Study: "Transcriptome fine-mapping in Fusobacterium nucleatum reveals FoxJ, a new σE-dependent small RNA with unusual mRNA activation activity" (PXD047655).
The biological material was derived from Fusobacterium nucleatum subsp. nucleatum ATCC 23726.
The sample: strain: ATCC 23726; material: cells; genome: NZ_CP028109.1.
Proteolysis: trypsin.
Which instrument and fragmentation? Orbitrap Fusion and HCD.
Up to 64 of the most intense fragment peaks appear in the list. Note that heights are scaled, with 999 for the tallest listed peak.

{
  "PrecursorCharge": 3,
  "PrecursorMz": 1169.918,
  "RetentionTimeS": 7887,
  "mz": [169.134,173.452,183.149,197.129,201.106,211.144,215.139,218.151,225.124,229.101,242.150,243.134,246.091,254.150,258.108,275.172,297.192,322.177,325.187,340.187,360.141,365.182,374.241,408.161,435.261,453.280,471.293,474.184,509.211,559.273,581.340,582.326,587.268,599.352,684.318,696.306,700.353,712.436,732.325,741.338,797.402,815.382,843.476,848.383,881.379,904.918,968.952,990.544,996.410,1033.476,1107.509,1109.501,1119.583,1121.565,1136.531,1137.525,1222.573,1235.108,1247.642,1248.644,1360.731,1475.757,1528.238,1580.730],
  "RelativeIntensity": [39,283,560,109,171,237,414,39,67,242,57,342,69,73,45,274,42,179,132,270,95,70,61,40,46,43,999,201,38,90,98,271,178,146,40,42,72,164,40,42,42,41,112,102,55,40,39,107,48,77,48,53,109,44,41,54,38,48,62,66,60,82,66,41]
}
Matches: {"ELPLPMMNILN[Deamidated]GGAHADSAVDLQEFMIQPVGAK": "tentative"}
Observed mass: 3506.732 Da
Assigned peaks:
218.151 → y2 +AK
275.172 → y3 +G
374.241 → y4 +V
471.293 → y5 +P
599.352 → y6 +Q
712.436 → y7 +I
843.476 → y8 +M
990.544 → y9 +F
1119.583 → y10 +E
1247.642 → y11 +Q
1360.731 → y12 +L
1475.757 → y13 +D
1235.108 → y24^2
1528.238 → y29^2
243.134 → b2 +EL
340.187 → b3 +P
582.326 → y6-NH3
225.124 → b2-H2O
322.177 → b3-H2O
435.261 → b4-H2O
215.139 → a2
169.134 → internal PV-CO
183.149 → internal LP-CO
197.129 → internal PV
201.106 → internal PM-CO
211.144 → internal LP
229.101 → internal PM
242.150 → internal LQ
246.091 → internal MN
254.150 → internal PVG
258.108 → internal QE
325.187 → internal QPV
360.141 → internal PMM
408.161 → internal EFM
474.184 → internal PMMN
587.268 → internal PMMNI
684.318 → internal PLPMMN
700.353 → internal PMMNIL
1248.644 → y11 iso1